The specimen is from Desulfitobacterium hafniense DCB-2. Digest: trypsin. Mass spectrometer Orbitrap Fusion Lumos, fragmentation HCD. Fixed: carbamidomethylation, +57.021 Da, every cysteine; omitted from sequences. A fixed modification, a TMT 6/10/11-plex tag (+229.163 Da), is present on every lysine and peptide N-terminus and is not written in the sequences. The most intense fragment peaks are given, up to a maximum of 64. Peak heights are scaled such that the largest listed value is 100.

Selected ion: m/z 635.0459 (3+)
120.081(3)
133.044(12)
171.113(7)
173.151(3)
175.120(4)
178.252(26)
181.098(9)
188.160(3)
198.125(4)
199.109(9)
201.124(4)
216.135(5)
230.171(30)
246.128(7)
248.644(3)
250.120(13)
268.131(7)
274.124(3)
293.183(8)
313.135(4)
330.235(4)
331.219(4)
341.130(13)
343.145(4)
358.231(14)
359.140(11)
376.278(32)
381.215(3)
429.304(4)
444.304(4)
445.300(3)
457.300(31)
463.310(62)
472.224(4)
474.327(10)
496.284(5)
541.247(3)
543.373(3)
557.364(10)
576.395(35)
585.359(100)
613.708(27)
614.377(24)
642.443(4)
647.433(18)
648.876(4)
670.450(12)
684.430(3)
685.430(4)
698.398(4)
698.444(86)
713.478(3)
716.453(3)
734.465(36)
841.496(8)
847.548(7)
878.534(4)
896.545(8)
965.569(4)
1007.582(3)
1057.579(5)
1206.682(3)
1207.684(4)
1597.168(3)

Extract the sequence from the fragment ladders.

The precursor at m/z 635.0459 with charge 3+ has a neutral mass of 1902.116 Da.

The y-ion series, read from the C-terminus, with a start of 19.018 (water plus a proton):
y1 376.278: +357.260 = K(+229.16)
y2 463.310: +87.032 = S
y3 576.395: +113.085 = L/I
y4 647.433: +71.038 = A
y5 734.465: +87.032 = S
y6 847.548: +113.083 = L/I
y7 1007.582: +160.034 = C(+57.02)
Between the last y ion and the whole peptide (MH+): 895.54 = a gap of unknown composition

Series: b; read from: N-terminus; start: a proton (1.007):
b ion 358.231: +357.224 = a gap that could be Q, or A + G, after taking off the terminal +229.16
b ion 457.300: +99.069 = V
b ion 585.359: +128.059 = Q
b ion 698.444: +113.085 = L/I
b ion 896.545: +198.101 = a gap that could be P + T

Together the steps give [357.224]VQL[198.101]CLSALSK, with each open stretch written as its mass. Read L as L or I.

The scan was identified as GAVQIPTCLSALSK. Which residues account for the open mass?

357.224: (tmt)-GA, 357.222 by calculation
198.101: PT, 198.100 by calculation
Calculated mass 1902.101 Da; observed 1902.116 Da.

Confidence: very high
Explained peaks: 133.04 [imm(C(cam))] | 171.11 [internal AV] | 181.10 [internal PT-H2O] | 199.11 [internal PT] | 201.12 [internal LS] | 230.17 [intact tag] | 246.13 [internal CL-CO] | 274.12 [internal CL] | 330.24 [a2] | 341.13 [internal PTC-H2O] | 358.23 [b2] | 359.14 [internal PTC] | 376.28 [y1] | 429.30 [a3] | 445.30 [y2-H2O] | 457.30 [b3] | 463.31 [y2] | 472.22 [internal IPTC] | 557.36 [a4] | 576.40 [y3] | 585.36 [b4] | 647.43 [y4] | 670.45 [a5] | 698.44 [b5] | 716.45 [y5-H2O] | 734.47 [y5] | 847.55 [y6] | 878.53 [b7-H2O] | 896.55 [b7] | 1007.58 [y7]